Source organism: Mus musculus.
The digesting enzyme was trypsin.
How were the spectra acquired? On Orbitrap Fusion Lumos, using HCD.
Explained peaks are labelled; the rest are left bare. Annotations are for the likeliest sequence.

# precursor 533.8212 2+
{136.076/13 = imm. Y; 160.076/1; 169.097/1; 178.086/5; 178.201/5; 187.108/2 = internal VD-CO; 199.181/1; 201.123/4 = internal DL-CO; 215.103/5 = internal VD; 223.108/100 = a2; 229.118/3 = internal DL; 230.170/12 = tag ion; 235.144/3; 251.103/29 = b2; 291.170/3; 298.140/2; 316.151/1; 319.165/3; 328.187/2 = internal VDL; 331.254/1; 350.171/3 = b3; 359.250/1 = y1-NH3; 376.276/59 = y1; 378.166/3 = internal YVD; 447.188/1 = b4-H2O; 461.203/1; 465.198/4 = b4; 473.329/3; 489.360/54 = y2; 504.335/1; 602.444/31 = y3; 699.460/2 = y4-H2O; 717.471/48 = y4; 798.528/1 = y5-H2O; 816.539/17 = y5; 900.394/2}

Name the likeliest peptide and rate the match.
SYVDLLK[+229.1629] (prob. 0.98)

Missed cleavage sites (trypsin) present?
No missed sites.

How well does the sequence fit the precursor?
Against the calculated m/z of 533.8209, the error is +0.5 ppm.